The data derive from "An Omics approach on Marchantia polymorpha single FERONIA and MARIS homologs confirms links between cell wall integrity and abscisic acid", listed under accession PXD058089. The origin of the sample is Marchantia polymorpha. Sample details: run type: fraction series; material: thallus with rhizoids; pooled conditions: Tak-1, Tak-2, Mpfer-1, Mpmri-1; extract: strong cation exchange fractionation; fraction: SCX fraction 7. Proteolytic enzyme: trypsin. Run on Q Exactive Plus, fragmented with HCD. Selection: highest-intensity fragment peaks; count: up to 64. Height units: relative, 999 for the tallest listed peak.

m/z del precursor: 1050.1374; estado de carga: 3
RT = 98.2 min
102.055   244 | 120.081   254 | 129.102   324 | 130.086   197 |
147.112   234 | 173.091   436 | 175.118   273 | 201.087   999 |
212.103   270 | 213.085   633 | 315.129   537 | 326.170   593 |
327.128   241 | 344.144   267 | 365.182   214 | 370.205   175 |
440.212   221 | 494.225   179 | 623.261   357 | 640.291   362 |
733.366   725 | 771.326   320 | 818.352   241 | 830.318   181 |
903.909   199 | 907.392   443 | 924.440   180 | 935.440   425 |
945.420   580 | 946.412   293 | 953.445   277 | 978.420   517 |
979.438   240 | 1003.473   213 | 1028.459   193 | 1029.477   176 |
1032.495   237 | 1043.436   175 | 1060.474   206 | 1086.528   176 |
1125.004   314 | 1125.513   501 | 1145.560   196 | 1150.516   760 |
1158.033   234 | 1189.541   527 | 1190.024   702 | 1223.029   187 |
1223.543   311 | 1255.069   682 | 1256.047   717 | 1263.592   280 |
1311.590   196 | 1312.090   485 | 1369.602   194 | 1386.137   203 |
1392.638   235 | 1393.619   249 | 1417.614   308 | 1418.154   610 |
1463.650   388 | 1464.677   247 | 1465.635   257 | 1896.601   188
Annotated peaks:
201.09	b_2
1150.52	y_10
1190.02	b_22++
1255.07	y_22++
213.09	internal PD
326.17	internal PDL
945.42	y_25+++
315.13	b_3
1189.54	y_21++
978.42	y_8
1125.51	y_20++ M+1
1312.09	y_23++ M+1
907.39	y_7
173.09	a_2
1463.65	y_13
640.29	b_6
623.26	y_5
129.10	y_1-H2O
771.33	b_7
1125.00	y_20++
1417.61	y_25++
1263.59	y_11
953.45	y_17++
212.10	internal NP
344.14	internal EDV
1465.64	y_26-H2O++
120.08	immonium F
102.06	immonium E
327.13	internal NPD
1392.64	y_12
147.11	y_1
440.21	internal NPDL
365.18	y_3
1060.47	y_19++
903.91	y_16++
130.09	y_1-NH3
1311.59	y_23++
494.23	y_4
Top hit: AENPDLMEEDVVDEVAEITAAHFEEAM[Oxidation]K (prob. 99%)
Modifications: oxidation on M27
Formula: C133H206N32O52S2
Mass error: +0.1 ppm
Share of listed intensity explained: 67%
Bond coverage: 20 of 27
From protein: Uncharacterized protein (AXG93_313s1110, A0A176VD67)
Protein positions: 718-745
Stretches of unproven order: A1-E2, P4-D5, D10-V11, D13-V15, T19-A20, A26-M27